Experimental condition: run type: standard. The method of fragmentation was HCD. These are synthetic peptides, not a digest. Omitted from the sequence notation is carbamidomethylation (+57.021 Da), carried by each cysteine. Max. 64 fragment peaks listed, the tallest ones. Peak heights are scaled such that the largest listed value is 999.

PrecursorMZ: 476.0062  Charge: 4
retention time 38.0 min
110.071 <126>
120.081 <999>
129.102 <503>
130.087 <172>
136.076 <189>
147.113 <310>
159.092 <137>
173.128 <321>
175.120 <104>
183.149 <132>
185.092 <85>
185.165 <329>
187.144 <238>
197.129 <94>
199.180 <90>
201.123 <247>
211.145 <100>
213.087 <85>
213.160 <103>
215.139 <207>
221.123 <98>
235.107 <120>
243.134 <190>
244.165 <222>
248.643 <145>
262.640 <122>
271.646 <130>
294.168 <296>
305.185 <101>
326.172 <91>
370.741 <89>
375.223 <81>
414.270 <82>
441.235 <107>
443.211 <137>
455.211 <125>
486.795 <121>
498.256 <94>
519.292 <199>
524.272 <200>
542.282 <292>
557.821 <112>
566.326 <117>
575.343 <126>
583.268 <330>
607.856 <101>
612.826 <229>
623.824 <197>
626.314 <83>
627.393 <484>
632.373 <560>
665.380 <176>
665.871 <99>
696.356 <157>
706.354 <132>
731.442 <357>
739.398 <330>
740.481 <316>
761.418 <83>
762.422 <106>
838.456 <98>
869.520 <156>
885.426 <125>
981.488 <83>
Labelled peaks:
147.113  y1
414.270  y4
627.393  y6
740.481  y7
370.741  y7++
869.520  y8
623.824  y11++
294.168  b2
441.235  b3
221.123  b3++
542.282  b4
271.646  b4++
885.426  b7
443.211  b7++
129.102  y1-H2O
130.087  y1-NH3
524.272  b4-H2O
262.640  b4-H2O++
110.071  imm(H)
120.081  imm(F)
ID: RHFTIDDFEIGRPLGK
Posterior probability: 0.99
Close rivals: none found
PTMs: none | Molecular formula: C86H133N25O24 | Precursor error: +0.1 ppm | Share of listed intensity explained: 41% | Observed mass: 1899.996 Da